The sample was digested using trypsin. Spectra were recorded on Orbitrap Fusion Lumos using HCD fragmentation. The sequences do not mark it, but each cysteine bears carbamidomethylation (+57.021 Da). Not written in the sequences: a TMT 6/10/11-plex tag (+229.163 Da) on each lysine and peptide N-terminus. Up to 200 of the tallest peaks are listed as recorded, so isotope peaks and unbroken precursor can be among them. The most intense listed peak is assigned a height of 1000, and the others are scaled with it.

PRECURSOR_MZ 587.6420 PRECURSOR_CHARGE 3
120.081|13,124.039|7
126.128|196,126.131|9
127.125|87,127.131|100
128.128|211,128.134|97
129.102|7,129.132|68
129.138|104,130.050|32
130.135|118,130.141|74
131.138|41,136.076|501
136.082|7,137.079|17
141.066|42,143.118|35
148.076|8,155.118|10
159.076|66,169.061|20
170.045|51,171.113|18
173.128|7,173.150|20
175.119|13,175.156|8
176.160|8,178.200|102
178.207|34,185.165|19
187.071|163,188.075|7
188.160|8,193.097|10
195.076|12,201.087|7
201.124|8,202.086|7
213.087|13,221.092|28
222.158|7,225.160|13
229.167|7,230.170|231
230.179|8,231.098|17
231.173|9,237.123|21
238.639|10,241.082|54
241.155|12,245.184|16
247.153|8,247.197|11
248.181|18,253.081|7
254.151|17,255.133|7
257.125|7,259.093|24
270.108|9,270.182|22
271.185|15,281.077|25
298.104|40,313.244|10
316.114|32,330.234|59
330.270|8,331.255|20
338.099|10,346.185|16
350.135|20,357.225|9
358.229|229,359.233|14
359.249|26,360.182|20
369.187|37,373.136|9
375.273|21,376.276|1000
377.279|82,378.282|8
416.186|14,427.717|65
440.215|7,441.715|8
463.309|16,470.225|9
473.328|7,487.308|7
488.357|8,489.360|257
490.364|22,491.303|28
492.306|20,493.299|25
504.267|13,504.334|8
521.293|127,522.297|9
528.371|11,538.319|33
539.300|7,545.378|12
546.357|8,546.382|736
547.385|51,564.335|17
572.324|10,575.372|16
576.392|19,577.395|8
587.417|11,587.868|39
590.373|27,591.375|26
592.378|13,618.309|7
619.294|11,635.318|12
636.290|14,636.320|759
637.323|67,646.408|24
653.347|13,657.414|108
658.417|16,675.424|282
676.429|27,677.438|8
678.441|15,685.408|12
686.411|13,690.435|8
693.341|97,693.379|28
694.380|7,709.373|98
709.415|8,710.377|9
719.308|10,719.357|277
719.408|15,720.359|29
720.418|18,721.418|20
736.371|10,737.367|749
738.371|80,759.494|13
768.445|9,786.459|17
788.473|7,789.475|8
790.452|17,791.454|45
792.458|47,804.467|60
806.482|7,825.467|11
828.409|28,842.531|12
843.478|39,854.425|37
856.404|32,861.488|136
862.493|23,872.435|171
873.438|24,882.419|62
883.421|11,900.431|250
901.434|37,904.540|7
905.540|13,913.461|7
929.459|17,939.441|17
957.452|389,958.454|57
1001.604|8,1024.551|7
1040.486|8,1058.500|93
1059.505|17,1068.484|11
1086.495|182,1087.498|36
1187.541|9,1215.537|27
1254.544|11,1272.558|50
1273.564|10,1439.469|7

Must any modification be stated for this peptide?
None to report.

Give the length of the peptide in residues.
11 residues long.

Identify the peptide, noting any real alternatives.
QYDTYGEEGLK (99%)

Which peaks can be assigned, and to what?
y1 376.28, y2 489.36, y2++ 245.18, y3 546.38, y4 675.42, y5 804.47, y6 861.49, y7 1024.55, b1 358.23, b2 521.29, b3 636.32, b4 737.37, b5 900.43, b6 957.45, b7 1086.50, b8 1215.54, b9 1272.56, y1-NH3 359.25, y3-H2O 528.37, y4-H2O 657.41, y5-H2O 786.46, y6-H2O 843.48, y10-H2O++ 693.34, b2-NH3 504.27, b3-H2O 618.31, b3-NH3 619.29, b4-H2O 719.36, b5-H2O 882.42, b6-H2O 939.44, b7-H2O 1068.48, b9-H2O 1254.54, a1 330.23, a2 493.30, a4 709.37, a5 872.44, a6 929.46, a7 1058.50, a8 1187.54, internal GL-CO 143.12, internal GE-CO 159.08, internal GE-H2O 169.06, internal GL 171.11, internal GE 187.07, internal YG-CO 193.10, internal YG 221.09, internal EE-CO 231.10, internal EE-H2O 241.08, internal EE 259.09, internal GEE-H2O 298.10, internal GEE 316.11, internal YGE 350.14, internal GEEG 373.14, immonium Y 136.08, whole tag 230.17, reporter ion 126.13, reporter ion 126.13, reporter ion 127.13, reporter ion 127.13, reporter ion 128.13, reporter ion 128.13, reporter ion 129.13, reporter ion 129.14, reporter ion 130.14, reporter ion 130.14, reporter ion 131.14, immonium Y 13C 137.08, internal GE 13C 188.08, whole tag 13C 231.17, b1 13C 359.23, y1 13C 377.28, y1 13C2 378.28, y2 13C 490.36, b2 13C 522.30, y3 13C 547.39, b3 13C 637.32, y4-H2O 13C 658.42, y4 13C 676.43, a4 13C 710.38, b4-H2O 13C 720.36, b4 13C 738.37, y6 13C 862.49, a5 13C 873.44, b5-H2O 13C 883.42, b5 13C 901.43, b6 13C 958.45, a7 13C 1059.51, b7 13C 1087.50, b9 13C 1273.56

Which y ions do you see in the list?
y1, y2, y3, y4, y5, y6 and y7.

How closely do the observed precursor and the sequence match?
Theory gives m/z 587.6418; the error is then +0.4 ppm.